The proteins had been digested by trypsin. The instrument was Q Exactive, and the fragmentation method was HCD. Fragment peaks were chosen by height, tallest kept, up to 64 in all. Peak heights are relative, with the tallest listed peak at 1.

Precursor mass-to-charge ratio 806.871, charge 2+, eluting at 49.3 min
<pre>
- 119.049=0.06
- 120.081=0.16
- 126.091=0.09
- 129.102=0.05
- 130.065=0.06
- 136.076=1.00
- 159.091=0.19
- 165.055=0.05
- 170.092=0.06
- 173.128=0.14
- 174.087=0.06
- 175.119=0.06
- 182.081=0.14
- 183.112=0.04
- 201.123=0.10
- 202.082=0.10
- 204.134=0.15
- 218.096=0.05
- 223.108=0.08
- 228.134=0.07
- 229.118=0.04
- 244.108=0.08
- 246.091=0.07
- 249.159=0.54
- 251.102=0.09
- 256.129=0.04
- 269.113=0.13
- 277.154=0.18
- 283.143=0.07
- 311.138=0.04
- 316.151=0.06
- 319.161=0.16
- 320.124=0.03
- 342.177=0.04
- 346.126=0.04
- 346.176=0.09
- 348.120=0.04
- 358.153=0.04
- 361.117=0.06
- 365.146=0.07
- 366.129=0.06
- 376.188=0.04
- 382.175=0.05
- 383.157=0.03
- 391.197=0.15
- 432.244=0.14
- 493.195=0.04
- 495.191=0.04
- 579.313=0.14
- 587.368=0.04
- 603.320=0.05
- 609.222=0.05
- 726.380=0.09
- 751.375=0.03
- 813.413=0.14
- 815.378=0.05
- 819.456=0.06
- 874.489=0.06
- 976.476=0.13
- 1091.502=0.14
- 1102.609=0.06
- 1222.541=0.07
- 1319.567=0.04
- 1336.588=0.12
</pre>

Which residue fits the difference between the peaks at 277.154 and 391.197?
The step is 114.043; asparagine (N) has residue mass 114.043 and matches it.

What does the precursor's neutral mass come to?
1611.727 Da, found by subtracting 1.00728 from the m/z and multiplying the difference by 2.

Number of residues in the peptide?
It contains 13 residues.

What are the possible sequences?
YLNMDYSFFLDGK, 0.99

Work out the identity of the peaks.
imm F 120.08 | y1-H2O 129.10 | imm Y 136.08 | int. LD-CO 201.12 | y2 204.13 | int. NM-CO 218.10 | int. YS-CO 223.11 | int. LN 228.13 | int. LD 229.12 | int. NM 246.09 | a2 249.16 | int. YS 251.10 | b2 277.15 | y3 319.16 | int. DYS-H2O 348.12 | int. NMD 361.12 | int. DYS 366.13 | int. FLD 376.19 | int. SFF 382.18 | b3 391.20 | y4 432.24 | y5 579.31 | y6 726.38 | y7 813.41 | y8 976.48 | y9 1091.50 | y10 1222.54 | y11-NH3 1319.57 | y11 1336.59

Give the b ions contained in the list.
b2 and b3.

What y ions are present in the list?
y2, y3, y4, y5, y6, y7, y8, y9, y10 and y11.

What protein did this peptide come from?
Larval serum protein 1 alpha chain (Lsp1alpha, P11995), residues 329 to 341.